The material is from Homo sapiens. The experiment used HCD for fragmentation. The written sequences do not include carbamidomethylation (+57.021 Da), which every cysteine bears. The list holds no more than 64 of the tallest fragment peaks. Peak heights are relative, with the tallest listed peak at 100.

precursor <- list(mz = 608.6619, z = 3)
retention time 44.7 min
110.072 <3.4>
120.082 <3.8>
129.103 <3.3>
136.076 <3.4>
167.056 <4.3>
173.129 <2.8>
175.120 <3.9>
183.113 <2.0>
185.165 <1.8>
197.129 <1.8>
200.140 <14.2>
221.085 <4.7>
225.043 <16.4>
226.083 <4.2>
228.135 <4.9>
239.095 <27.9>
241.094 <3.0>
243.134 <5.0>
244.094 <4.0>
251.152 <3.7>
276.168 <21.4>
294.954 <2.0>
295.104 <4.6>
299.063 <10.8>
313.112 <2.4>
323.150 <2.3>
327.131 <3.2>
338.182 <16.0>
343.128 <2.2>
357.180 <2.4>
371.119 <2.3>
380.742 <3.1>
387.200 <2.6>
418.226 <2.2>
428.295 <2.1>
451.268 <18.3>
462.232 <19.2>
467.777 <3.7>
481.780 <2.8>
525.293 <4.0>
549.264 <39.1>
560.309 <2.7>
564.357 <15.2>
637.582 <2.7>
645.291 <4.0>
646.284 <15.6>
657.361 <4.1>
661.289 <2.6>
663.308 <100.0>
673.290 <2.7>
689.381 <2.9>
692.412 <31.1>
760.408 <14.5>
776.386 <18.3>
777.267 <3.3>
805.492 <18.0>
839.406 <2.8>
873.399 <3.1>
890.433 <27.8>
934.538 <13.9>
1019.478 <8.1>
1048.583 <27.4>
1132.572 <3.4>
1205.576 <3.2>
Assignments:
175.12	y1 +R
276.17	y2 +T
462.23	y4 +GE
549.26	y5 +S
663.31	y6 +N
776.39	y7 +I
890.43	y8 +N
1019.48	y9 +E
1132.57	y10 +L
338.18	b3 +TVH
451.27	b4 +L
564.36	b5 +L
692.41	b6 +Q
805.49	b7 +L
934.54	b8 +E
467.78	b8^2+
1048.58	b9 +N
387.20	y3-H2O
645.29	y6-H2O
646.28	y6-NH3
323.15	y6-H2O^2+
873.40	y8-NH3
183.11	b2-H2O
173.13	a2
200.14	int NI-CO
226.08	int EN-H2O
228.14	int NI
243.13	int LE
244.09	int EN
251.15	int HL
357.18	int LEN
110.07	imm. H
Potential peptides:
  TVHLLQLENINSGETR 0.99
Modified residues: none | Mass error: +5.6 ppm | Matched intensity: 75% | Bond coverage: 12 of 15 | Taxon: Homo sapiens | Neutral mass: 1822.964 Da | Order taken from the database: T1-H3, G13-E14